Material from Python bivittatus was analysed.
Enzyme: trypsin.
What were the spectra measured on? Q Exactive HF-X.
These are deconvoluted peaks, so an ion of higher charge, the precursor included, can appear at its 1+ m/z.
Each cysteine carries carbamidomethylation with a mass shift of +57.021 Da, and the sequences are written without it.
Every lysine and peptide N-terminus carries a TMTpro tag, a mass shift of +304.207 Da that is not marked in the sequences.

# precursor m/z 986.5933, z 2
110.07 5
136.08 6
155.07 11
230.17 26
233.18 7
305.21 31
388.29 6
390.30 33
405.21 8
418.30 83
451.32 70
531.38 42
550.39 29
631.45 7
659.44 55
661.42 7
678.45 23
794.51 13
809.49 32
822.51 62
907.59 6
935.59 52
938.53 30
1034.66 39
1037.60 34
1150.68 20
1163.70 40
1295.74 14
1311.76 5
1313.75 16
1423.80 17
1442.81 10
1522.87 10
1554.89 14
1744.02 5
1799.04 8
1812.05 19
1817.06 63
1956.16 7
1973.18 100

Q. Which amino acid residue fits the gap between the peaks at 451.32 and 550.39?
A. Gap 99.07: valine (V), residue mass 99.07.

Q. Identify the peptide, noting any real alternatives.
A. ILQYIVEMQVK (99%)

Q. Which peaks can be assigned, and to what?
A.
mz,ion
136.08,immonium Y
305.21,intact tag
390.30,a1
405.21,int(LQY)
418.30,b1
451.32,y1
531.38,b2
550.39,y2
631.45,a3
659.44,b3
661.42,y3-NH3
678.45,y3
794.51,a4
809.49,y4
822.51,b4
907.59,a5
935.59,b5
938.53,y5
1034.66,b6
1037.60,y6
1150.68,y7
1163.70,b7
1295.74,y8-H2O
1313.75,y8
1423.80,y9-H2O
1554.89,y10

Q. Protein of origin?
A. Titin (TTN, A0A9F5I8Y1), residues 22456 to 22466.

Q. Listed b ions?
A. b1, b2, b3, b4, b5, b6 and b7.

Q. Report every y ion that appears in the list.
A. y1, y2, y3, y4, y5, y6, y7, y8 and y10.